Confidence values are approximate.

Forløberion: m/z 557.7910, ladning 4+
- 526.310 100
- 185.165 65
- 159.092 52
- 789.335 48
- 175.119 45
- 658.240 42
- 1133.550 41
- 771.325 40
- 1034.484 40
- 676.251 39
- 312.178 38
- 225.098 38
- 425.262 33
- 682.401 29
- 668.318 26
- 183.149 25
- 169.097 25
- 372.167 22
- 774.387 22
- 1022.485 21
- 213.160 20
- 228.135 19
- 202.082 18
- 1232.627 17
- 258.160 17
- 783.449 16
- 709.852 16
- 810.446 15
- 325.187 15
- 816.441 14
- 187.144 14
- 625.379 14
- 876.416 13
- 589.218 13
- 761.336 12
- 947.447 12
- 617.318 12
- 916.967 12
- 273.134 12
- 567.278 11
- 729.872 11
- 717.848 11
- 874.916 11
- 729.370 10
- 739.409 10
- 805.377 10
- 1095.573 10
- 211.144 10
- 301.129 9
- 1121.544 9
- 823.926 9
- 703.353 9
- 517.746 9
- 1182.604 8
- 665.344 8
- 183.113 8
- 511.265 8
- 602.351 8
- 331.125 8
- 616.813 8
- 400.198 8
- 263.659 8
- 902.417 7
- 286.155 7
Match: APLNWVLVNGETETGVTLHR with a sodium ion in place of a proton (+21.982 Da); the site is not settled 0.90
Identified fragments:
159.092	immonium W
169.097	b2
175.119	y1
263.659	y4(2+)
312.178	y2
325.187	PLN internal
400.198	NWV internal
425.262	y3
511.265	PLNW internal
526.310	y4
625.379	y5
668.318	y12(2+)
682.401	y6
717.848	y13(2+)
774.387	y14(2+)
783.449	y7
823.926	y15(2+)
916.967	y16(2+)

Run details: Enzymatic digestion was performed using trypsin. Spectra from Q Exactive HF, fragmentation method HCD.